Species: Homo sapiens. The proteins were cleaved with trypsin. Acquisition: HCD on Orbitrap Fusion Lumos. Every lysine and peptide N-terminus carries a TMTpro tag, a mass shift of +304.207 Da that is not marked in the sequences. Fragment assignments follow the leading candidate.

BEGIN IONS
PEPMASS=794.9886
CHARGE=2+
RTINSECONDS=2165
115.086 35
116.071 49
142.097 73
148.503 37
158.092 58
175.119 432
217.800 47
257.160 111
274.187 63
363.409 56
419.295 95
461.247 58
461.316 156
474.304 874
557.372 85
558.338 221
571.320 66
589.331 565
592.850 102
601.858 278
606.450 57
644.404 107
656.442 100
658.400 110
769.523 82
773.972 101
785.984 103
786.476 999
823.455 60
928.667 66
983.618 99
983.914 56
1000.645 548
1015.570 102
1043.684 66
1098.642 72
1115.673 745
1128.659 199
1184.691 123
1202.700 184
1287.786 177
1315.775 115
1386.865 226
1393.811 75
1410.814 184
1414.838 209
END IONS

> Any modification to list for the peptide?
No, none.

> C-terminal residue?
R (arginine).

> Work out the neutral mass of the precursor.
Multiplying (m/z − 1.00728) by 2 gives a neutral mass of 1587.963 Da.

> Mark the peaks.
786.476 precursor-NH3^2+; 474.304 y4; 1115.673 b7; 589.331 y5; 1000.645 b6; 175.119 y1; 601.858 b8^2+; 1386.865 a10; 558.338 b7^2+; 1414.838 b10; 1128.659 y10; 1202.700 b8; 1287.786 a9; 461.316 b1; 1184.691 b8-H2O; 1315.775 b9; 257.160 y2-NH3; 658.400 b9^2+; 785.984 precursor-H2O^2+; 592.850 b8-H2O^2+; 1015.570 y9; 656.442 b3-NH3; 983.618 b6-NH3; 557.372 b2-NH3; 769.523 b4-NH3; 1098.642 b7-NH3; 571.320 y5-H2O; 274.187 y2; 158.092 y1-NH3

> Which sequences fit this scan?
RIVLVDDSIVR
Chance of being right: 0.99

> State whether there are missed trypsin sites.
Yes; the enzyme missed 1, after R1.